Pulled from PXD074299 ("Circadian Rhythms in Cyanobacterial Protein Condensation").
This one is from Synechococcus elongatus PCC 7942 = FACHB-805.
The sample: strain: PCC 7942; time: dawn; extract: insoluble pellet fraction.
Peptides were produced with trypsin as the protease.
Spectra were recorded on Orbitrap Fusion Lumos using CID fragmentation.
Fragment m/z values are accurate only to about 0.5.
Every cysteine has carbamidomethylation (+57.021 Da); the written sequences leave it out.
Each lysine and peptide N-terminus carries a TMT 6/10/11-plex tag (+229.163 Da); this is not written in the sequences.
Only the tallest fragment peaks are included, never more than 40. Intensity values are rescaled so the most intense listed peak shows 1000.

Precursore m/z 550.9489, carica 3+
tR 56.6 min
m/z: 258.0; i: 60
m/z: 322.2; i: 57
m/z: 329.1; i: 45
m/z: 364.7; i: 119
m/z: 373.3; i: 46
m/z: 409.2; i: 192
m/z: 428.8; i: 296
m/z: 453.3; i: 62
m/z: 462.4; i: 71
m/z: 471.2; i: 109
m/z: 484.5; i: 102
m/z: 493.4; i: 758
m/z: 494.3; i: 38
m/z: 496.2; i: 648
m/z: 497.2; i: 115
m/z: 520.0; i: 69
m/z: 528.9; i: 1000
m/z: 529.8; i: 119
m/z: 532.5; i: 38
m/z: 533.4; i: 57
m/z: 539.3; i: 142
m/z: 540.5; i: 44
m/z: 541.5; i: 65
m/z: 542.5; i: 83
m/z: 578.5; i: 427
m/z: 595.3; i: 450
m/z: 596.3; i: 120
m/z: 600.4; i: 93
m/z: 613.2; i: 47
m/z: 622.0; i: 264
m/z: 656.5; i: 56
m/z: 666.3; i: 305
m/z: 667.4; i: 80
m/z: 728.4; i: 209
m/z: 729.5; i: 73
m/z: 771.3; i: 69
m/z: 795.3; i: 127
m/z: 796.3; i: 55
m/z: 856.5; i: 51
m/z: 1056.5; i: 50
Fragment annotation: 528.9 -> b7(2+), 493.4 -> b6(2+), 496.2 -> y4, 595.3 -> y5, 578.5 -> b8(2+), 666.3 -> y6, 428.8 -> b5(2+), 622.0 -> b9(2+), 728.4 -> b4, 409.2 -> y3, 795.3 -> y7, 596.3 -> y5 iso1, 364.7 -> b4(2+), 497.2 -> y4 iso1, 471.2 -> b2, 484.5 -> b6-H2O(2+), 600.4 -> b3, 667.4 -> y6 iso1, 729.5 -> b4 iso1, 462.4 -> y8(2+), 322.2 -> y2, 656.5 -> b10-H2O(2+), 796.3 -> y7 iso1, 856.5 -> b5, 1056.5 -> b7
Sequences that fit: {"LQEQQEAVSSM[Oxidation]R": "99%"}
Molecular formula: C64[13C]4H116N19[15N]O25S; Error: +0.2 ppm; Share of listed intensity explained: 86%; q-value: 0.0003; Precursor neutral mass: 1649.825 Da; Order taken from the database: L1-Q2, M11-R12